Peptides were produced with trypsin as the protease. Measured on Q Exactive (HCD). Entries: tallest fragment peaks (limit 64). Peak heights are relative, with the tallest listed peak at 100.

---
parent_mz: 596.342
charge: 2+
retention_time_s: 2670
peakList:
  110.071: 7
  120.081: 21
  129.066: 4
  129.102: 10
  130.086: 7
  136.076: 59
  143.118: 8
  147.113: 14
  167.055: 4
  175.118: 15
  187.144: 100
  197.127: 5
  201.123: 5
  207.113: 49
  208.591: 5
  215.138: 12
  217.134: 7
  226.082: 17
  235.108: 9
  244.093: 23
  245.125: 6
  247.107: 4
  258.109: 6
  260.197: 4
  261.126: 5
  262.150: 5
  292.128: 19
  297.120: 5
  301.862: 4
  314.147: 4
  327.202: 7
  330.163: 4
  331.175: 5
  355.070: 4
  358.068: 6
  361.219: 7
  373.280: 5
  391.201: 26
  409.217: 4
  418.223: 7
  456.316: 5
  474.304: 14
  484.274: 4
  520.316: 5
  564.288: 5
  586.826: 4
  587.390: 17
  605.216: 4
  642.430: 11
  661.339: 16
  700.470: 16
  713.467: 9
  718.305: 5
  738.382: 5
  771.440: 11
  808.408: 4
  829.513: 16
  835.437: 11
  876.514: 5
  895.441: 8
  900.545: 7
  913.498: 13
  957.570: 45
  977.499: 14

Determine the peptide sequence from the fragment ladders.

The precursor appears at m/z 596.342 with charge 2+; its neutral mass is 1190.669 Da.

y series read C-terminus first; origin at water plus a proton (19.018):
y1 175.118: +156.100 = R
y2 262.150: +87.032 = S
y3 361.219: +99.069 = V
y4 474.304: +113.085 = L/I
y5 587.390: +113.086 = L/I
y6 700.470: +113.080 = L/I
y7 829.513: +129.043 = E
y8 900.545: +71.032 = A
y9 957.570: +57.025 = G
Intact peptide (MH+) less the final y ion: 234.11 = a gap, perhaps A + Y, or F + S, or H + P

b series from the N-terminal end, starting value H+ (1.007):
b2 235.108: +234.101 = a gap, perhaps A + Y, or F + S, or H + P
b3 292.128: +57.020 = G

Result: [234.101]GAELLLVSR, incomplete where a mass is shown. Read L as L or I.

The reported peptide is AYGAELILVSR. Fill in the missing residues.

Gap 234.101 -> AY (234.100)
Whole peptide: calculated 1190.666 Da, measured 1190.669.

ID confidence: 99%
Assigned peaks: 136.076 Imm-Y | 175.118 y1 | 207.113 a2 | 235.108 b2 | 245.125 y2-NH3 | 258.109 GAE internal | 262.150 y2 | 292.128 b3 | 361.219 y3 | 474.304 y4 | 587.390 y5 | 700.470 y6 | 829.513 y7 | 900.545 y8 | 957.570 y9